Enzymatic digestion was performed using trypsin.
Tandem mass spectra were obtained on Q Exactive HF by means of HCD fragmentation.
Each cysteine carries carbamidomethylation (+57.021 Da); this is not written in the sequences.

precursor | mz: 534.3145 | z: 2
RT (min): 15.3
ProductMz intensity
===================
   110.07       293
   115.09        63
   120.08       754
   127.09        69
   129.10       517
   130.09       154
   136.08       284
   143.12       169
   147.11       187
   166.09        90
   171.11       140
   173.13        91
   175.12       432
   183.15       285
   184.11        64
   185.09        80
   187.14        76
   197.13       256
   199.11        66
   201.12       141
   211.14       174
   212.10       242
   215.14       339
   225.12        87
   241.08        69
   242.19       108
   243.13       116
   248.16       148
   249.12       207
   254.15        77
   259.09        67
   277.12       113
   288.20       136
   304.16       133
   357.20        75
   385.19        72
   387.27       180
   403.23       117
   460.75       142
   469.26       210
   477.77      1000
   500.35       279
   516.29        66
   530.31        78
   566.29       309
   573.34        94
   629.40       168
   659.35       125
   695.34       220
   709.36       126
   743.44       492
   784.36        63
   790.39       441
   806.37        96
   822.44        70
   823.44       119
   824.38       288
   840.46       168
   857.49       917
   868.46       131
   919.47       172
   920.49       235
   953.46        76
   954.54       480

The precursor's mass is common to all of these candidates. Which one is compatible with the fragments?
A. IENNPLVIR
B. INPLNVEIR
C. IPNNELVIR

IPNNELVIR (C). b and y ions matched: 7 for A, 5 for B and 10 for C.

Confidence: 99%
What each peak is:
| m/z | ion |
|---|---|
| 175.12 | y1 |
| 183.15 | a2 |
| 211.14 | b2 |
| 288.20 | y2 |
| 387.27 | y3 |
| 469.26 | y8-NH3(2+) |
| 477.77 | y8(2+) |
| 500.35 | y4 |
| 629.40 | y5 |
| 743.44 | y6 |
| 840.46 | y7-NH3 |
| 857.49 | y7 |
| 954.54 | y8 |